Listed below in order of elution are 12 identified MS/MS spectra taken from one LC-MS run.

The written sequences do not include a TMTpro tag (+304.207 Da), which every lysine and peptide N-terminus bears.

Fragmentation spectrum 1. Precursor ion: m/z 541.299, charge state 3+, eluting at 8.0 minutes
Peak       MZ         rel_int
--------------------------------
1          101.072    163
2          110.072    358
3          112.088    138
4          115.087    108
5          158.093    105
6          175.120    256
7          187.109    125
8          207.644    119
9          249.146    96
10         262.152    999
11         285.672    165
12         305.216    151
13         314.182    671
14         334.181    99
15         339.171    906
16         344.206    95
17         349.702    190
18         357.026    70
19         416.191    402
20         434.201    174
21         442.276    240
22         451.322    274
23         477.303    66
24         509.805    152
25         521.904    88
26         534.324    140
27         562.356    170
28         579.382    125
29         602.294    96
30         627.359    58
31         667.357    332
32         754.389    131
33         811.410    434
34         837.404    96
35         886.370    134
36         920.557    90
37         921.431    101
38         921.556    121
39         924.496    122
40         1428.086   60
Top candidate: HQQELLEHQR 85%
Fragment matches: 101.07: immonium Q; 110.07: immonium H; 112.09: immonium R-17; 158.09: y1-17; 175.12: y1; 285.67: b2^2; 305.22: tag ion; 349.70: b3^2; 442.28: b1; 924.50: y7

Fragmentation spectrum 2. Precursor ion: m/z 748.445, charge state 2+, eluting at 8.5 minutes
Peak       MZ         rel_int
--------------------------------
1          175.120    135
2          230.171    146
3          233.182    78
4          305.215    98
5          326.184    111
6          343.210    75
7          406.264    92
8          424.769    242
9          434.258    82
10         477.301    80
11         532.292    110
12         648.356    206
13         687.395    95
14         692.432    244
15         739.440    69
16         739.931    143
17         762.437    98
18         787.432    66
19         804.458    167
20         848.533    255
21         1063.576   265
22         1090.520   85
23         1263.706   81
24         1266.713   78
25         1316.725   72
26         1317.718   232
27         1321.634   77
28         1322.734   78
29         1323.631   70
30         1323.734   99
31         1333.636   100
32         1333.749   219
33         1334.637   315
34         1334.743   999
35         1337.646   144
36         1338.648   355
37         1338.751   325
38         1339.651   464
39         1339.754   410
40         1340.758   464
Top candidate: EVDRPGSK 90%
Fragment matches: 305.22: tag ion; 406.26: a1; 424.77: y5^2; 434.26: b1; 648.36: b3; 692.43: y4; 739.44: p-18^2; 739.93: p-17^2; 787.43: b4-17; 804.46: b4; 848.53: y5

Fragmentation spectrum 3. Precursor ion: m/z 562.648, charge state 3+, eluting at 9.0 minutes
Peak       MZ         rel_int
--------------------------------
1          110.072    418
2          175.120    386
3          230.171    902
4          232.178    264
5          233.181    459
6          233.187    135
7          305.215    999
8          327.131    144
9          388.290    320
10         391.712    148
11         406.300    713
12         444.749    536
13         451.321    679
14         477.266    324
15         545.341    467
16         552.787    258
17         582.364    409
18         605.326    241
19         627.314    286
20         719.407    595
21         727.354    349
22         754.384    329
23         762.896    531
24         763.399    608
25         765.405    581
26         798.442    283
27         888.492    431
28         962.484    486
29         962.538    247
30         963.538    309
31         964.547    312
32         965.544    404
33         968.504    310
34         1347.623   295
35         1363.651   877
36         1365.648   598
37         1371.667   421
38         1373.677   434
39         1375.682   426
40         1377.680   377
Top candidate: TRPNDSEMK 90%
Fragment matches: 305.22: tag ion; 444.75: b5^2; 451.32: y1; 545.34: b2-17; 552.79: b7^2; 582.36: y2; 798.44: y4; 888.49: b5

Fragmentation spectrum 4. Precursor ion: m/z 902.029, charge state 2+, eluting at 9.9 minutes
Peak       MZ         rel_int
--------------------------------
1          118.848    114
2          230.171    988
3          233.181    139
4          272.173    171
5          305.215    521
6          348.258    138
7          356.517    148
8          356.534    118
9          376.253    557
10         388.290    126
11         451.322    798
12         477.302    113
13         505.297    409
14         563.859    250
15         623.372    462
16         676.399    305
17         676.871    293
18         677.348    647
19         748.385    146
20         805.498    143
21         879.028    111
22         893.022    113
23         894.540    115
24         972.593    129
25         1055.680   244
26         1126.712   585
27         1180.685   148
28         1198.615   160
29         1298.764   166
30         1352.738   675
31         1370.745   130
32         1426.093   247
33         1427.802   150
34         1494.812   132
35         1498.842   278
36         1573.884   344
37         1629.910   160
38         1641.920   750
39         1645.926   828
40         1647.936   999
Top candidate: AEGDAKGDK 99%
Fragment matches: 305.22: tag ion; 348.26: a1; 376.25: b1; 451.32: y1; 477.30: a2; 505.30: b2; 563.86: y5^2; 623.37: y3; 676.40: internal GDAK; 676.87: b8^2; 677.35: b4; 748.39: b5; 893.02: p-18^2; 1055.68: y4; 1126.71: y5; 1180.69: b6; 1298.76: y7; 1352.74: b8; 1427.80: y8

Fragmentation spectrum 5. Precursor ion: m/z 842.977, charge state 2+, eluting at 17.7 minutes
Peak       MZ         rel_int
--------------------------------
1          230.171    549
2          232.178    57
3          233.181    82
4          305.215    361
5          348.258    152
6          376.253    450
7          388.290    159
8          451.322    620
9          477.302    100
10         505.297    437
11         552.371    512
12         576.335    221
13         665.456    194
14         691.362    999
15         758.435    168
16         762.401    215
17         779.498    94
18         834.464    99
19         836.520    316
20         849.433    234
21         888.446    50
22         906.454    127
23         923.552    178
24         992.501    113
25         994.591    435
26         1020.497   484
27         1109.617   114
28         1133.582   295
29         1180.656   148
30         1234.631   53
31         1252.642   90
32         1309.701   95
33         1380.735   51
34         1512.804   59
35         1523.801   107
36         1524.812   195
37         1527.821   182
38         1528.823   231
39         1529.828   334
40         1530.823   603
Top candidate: AEADASGNLTK 99%
Fragment matches: 305.22: tag ion; 348.26: a1; 376.25: b1; 451.32: y1; 477.30: a2; 505.30: b2; 552.37: y2; 576.34: b3; 665.46: y3; 691.36: b4; 762.40: b5; 779.50: y4; 834.46: p-17^2; 836.52: y5; 849.43: b6; 888.45: b7-18; 906.45: b7; 923.55: y6; 992.50: a8; 994.59: y7; 1020.50: b8; 1109.62: y8; 1133.58: b9; 1180.66: y9; 1234.63: b10; 1309.70: y10

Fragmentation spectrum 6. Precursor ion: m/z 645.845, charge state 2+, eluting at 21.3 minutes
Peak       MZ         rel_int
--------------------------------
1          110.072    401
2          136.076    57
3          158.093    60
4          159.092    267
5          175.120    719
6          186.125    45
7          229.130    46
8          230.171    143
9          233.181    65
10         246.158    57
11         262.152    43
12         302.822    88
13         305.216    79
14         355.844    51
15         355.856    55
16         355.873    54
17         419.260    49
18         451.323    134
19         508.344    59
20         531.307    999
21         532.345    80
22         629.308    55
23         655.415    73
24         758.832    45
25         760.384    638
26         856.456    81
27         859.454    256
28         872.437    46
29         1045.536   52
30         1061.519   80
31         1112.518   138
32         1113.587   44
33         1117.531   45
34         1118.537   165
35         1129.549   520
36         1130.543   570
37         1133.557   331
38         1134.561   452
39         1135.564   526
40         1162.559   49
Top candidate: GGPEDVWAR 99%
Fragment matches: 158.09: y1-17; 159.09: immonium W; 175.12: y1; 229.13: y2-17; 246.16: y2; 305.22: tag ion; 419.26: b2; 531.31: y4; 629.31: y5-17; 760.38: b5; 859.45: b6; 872.44: y7; 1045.54: b7

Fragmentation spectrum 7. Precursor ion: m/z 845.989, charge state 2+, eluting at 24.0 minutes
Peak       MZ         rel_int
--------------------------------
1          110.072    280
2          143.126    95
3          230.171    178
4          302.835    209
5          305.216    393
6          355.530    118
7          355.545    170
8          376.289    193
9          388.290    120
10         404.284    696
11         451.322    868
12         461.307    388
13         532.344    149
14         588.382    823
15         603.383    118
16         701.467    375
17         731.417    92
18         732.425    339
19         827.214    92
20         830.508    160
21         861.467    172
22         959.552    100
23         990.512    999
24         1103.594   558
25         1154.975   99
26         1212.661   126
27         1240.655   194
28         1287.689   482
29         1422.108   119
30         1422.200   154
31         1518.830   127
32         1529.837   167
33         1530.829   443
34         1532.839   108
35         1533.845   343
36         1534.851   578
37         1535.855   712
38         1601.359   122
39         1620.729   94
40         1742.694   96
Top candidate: VGAAEEELHK 99%
Fragment matches: 110.07: immonium H; 305.22: tag ion; 376.29: a1; 404.28: b1; 451.32: y1; 461.31: b2; 532.34: b3; 588.38: y2; 603.38: b4; 701.47: y3; 732.43: b5; 830.51: y4; 861.47: b6; 959.55: y5; 990.51: b7; 1103.59: b8; 1212.66: y8-18; 1240.66: b9; 1287.69: y9

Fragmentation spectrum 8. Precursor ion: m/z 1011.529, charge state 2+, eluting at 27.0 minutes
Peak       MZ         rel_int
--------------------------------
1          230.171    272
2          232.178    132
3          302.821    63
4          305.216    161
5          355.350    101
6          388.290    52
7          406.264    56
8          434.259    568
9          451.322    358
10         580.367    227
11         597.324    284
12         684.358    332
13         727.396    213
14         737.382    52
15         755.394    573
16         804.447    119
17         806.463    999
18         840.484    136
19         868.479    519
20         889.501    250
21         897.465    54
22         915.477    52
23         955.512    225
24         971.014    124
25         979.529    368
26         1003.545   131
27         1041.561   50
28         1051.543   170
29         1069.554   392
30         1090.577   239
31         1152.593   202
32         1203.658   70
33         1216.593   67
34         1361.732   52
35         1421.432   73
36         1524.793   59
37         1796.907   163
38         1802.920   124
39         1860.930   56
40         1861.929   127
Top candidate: EYSALSNM(ox)PEEK 99%
Fragment matches: 305.22: tag ion; 406.26: a1; 434.26: b1; 451.32: y1; 580.37: y2; 597.32: b2; 684.36: b3; 727.40: a4; 737.38: b4-18; 755.39: b4; 806.46: y4; 840.48: a5; 868.48: b5; 889.50: y5-64; 955.51: b6; 979.53: p-64^2; 1003.55: y6-64; 1041.56: a7; 1051.54: b7-18; 1069.55: b7; 1090.58: y7-64; 1152.59: b8-64; 1203.66: y8-64; 1216.59: b8; 1361.73: y10-64; 1524.79: y11-64

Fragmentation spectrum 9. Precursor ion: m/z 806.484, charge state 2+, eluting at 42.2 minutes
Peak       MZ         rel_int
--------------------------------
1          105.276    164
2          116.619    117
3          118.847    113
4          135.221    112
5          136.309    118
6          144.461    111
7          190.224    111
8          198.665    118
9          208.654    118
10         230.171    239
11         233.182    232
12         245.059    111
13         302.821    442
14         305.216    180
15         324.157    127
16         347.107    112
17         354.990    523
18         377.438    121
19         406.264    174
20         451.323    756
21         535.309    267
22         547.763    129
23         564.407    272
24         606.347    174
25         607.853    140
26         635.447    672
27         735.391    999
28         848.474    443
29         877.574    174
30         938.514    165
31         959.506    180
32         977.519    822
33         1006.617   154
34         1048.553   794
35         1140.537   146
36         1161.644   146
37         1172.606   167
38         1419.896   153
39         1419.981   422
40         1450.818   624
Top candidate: TEAELEALK 99%
Fragment matches: 305.22: tag ion; 406.26: b1; 451.32: y1; 535.31: b2; 564.41: y2; 606.35: b3; 635.45: y3; 735.39: b4; 848.47: b5; 877.57: y5; 959.51: b6-18; 977.52: b6; 1006.62: y6; 1048.55: b7; 1161.64: b8

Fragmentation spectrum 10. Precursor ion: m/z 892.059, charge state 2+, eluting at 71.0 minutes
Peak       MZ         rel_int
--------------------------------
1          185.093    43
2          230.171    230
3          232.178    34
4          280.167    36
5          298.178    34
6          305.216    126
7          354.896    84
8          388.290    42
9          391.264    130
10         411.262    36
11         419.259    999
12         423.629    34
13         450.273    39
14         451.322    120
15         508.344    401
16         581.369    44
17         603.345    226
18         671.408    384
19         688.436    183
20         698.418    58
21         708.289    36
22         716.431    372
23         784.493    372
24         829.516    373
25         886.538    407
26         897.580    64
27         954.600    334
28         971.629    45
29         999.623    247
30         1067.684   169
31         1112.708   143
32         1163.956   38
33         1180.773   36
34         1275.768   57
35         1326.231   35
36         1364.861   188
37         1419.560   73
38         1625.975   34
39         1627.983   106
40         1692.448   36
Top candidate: NPSLLGILYGK 99%
Fragment matches: 185.09: internal PS; 280.17: internal PSL-18; 298.18: internal PSL; 305.22: tag ion; 391.26: a1; 411.26: internal PSLL; 419.26: b1; 451.32: y1; 508.34: y2; 581.37: internal PSLLGI; 603.35: b3; 671.41: y3; 688.44: a4; 698.42: b4-18; 716.43: b4; 784.49: y4; 829.52: b5; 886.54: b6; 897.58: y5; 954.60: y6; 971.63: a7; 999.62: b7; 1067.68: y7; 1112.71: b8; 1180.77: y8; 1275.77: b9; 1364.86: y10

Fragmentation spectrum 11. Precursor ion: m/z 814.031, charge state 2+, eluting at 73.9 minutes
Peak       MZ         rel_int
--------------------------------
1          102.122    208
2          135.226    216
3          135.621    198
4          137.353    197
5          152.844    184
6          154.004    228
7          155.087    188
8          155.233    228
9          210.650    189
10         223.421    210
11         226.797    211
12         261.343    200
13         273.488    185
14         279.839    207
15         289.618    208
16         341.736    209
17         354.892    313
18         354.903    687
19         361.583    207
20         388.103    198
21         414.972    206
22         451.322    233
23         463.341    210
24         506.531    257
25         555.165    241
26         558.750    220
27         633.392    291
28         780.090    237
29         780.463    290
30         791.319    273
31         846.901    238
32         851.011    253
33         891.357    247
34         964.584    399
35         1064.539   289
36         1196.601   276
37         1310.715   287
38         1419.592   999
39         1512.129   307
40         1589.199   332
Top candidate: SGLAFLAVIK 90%
Fragment matches: 451.32: y1; 633.39: b4; 780.46: b5; 964.58: b7

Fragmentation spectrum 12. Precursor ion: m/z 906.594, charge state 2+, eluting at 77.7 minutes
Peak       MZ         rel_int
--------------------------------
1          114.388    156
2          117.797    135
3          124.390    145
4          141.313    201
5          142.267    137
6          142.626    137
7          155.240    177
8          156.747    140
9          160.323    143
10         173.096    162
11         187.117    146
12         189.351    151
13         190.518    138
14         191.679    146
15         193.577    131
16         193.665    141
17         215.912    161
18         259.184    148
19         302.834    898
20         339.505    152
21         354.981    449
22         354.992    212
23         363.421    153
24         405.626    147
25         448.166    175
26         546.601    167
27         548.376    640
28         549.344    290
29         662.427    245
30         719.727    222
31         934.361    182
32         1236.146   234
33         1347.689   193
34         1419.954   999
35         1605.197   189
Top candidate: MLILPPVPVPK 90%
Fragment matches: 548.38: y2; 549.34: b2; 662.43: b3

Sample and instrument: The sample derives from Mus musculus. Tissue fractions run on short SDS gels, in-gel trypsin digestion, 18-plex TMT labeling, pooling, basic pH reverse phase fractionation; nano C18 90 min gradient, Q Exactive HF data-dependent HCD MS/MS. The sample: run type: fraction series; material: white adipose tissue; fraction: basic pH reverse phase fraction 19. The digestion used trypsin. The fragmentation method was HCD, and the measurements were made on Q Exactive HF.